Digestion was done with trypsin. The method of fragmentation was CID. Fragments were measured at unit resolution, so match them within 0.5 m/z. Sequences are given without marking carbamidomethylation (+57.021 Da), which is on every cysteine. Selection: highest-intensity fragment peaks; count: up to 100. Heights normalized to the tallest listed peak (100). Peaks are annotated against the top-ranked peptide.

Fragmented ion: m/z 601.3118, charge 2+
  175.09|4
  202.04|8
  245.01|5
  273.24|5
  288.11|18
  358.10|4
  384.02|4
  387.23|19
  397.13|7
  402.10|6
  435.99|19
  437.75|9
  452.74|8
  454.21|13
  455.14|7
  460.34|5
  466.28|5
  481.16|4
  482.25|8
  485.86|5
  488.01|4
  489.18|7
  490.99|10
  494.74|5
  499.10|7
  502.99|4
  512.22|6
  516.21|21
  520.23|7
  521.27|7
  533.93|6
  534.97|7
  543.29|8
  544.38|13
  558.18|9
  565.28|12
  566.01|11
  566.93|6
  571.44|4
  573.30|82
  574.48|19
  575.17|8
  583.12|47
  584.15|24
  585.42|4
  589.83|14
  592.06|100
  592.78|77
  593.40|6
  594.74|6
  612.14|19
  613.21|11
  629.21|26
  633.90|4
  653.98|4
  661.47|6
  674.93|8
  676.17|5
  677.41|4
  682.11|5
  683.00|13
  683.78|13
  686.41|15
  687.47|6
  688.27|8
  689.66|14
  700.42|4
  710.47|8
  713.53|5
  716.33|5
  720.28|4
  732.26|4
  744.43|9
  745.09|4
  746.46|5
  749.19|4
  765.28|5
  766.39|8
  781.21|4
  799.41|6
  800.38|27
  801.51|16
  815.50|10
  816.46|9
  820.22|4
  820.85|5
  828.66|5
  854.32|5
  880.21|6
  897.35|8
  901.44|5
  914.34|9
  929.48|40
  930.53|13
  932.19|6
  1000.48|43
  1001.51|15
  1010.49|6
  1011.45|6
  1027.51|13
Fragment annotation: 175.09 [y1 +R], 288.11 [y2 +L], 387.23 [y3 +V], 573.30 [y5 +GE], 686.41 [y6 +L], 800.38 [y7 +N], 929.48 [y8 +E], 1000.48 [y9 +A], 544.38 [y10++ +S], 202.04 [b2 +NS], 402.10 [b4 +AE], 629.21 [b6 +NL], 914.34 [b9 +GEV], 1027.51 [b10 +L], 384.02 [b4-H2O], 499.10 [b5-NH3], 612.14 [b6-NH3], 897.35 [b9-NH3], 1010.49 [b10-NH3], 245.01 [a3], 516.21 [b5 or y4], 592.06 [prec-H2O++], 574.48 [y5 isotope], 687.47 [y6 isotope], 801.51 [y7 isotope], 930.53 [y8 isotope], 1001.51 [y9 isotope]
Matches: {"NSAENLGEVLR": "high, 99%"}
Formula: C49H84N16O19; Theoretical neutral mass: 1200.6099 Da; Mass error: -0.7 ppm; Matched intensity: 47%; Order taken from the database: G7-E8